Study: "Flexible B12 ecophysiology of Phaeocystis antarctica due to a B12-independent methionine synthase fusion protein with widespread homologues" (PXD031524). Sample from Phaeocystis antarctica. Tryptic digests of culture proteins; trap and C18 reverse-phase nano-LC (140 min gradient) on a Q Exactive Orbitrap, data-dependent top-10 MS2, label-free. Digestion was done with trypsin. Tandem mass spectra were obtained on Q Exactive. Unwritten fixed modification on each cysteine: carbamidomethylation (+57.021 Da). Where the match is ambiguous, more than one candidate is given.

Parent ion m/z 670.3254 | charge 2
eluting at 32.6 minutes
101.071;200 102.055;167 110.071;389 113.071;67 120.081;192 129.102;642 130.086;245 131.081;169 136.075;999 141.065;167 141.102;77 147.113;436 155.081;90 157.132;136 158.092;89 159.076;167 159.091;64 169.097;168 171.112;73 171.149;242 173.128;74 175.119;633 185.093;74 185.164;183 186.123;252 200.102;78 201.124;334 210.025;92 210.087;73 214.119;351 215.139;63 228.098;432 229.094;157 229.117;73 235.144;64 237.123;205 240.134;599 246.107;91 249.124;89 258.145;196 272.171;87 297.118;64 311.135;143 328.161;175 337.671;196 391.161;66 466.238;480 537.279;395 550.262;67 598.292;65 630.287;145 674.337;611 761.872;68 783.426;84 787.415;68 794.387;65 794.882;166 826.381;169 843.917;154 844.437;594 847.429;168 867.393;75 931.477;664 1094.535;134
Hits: {"GSTYSGIHASGFR": 0.99}
PTMs: none
Precursor mass error: +3.4 ppm
Explained intensity: 54%
Backbone bonds with an ion: 9 of 12
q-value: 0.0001
From protein: RNA helicase (PANT1444_LOCUS2960, A0A7S0HC35)
Organism: Phaeocystis antarctica
Measured neutral mass: 1338.636 Da
Interpreted peaks:
175.119 → y1 +R
466.238 → y4 +SGF
537.279 → y5 +A
674.337 → y6 +H
337.671 → y6(2+)
787.415 → y7 +I
844.437 → y8 +G
931.477 → y9 +S
1094.535 → y10 +Y
598.292 → y11(2+) +T
246.107 → b3 +GST
158.092 → y1-17
228.098 → b3-18
391.161 → b4-18
131.081 → internal AS-28
141.065 → internal AS-18
159.076 → internal AS
171.112 → internal GI
240.134 → internal SGI-18
258.145 → internal SGI
110.071 → imm. H
120.081 → imm. F
136.075 → imm. Y